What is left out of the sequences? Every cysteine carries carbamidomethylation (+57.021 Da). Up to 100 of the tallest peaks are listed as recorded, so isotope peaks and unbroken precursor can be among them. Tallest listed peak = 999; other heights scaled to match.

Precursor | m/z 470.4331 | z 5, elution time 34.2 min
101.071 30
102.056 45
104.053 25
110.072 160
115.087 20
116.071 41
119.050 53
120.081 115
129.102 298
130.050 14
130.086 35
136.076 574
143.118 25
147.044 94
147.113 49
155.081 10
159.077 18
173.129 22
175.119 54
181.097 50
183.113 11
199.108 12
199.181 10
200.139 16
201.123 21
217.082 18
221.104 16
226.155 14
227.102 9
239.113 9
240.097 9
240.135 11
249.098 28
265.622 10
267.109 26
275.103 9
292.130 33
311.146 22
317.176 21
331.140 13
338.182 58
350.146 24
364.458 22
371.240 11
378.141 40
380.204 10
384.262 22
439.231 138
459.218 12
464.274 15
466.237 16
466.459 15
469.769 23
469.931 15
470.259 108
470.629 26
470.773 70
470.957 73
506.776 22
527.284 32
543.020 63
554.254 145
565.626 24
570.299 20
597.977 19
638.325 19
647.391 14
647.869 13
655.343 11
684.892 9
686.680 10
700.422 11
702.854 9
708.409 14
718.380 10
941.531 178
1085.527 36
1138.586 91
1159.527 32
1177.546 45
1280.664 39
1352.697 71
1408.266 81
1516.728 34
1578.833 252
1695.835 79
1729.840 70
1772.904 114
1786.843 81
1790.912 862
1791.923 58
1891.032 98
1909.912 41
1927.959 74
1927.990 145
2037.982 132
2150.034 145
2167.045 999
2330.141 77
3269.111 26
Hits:
- YQEHPDLARRTAQEVDTYR (firm)
Modified residues: none
Calculated monoisotopic mass: 2347.1305 Da
Mass error: -0.6 ppm
Intensity explained: 54%
Precursor neutral mass: 2347.129 Da
Order not fixed by the main ion series: Y1-Q2, P5-D6, L7-E14
Peak identities:
* 175.119 = y1+
* 338.182 = y2+
* 439.231 = y3+
* 554.254 = y4+
* 1578.833 = y13+
* 1790.912 = y15+
* 1927.959 = y16+
* 292.130 = b2+
* 1695.835 = b14+
* 1909.912 = b16+
* 1772.904 = y15-H2O+
* 2167.045 = y18-H2O+
* 275.103 = b2-NH3+
* 217.082 = internal DT
* 239.113 = internal EH-CO
* 249.098 = internal EH-H2O
* 267.109 = internal EH
* 350.146 = internal HPD
* 101.071 = Q immonium
* 102.056 = E immonium
* 110.072 = H immonium
* 136.076 = Y immonium
* 1791.923 = y15+ isotope

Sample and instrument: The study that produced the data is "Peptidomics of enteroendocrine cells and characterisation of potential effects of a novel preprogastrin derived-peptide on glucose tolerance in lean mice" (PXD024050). Sample organism: Mus musculus. A protease was not used on the sample before the peptides were measured. Spectra were acquired on Q Exactive.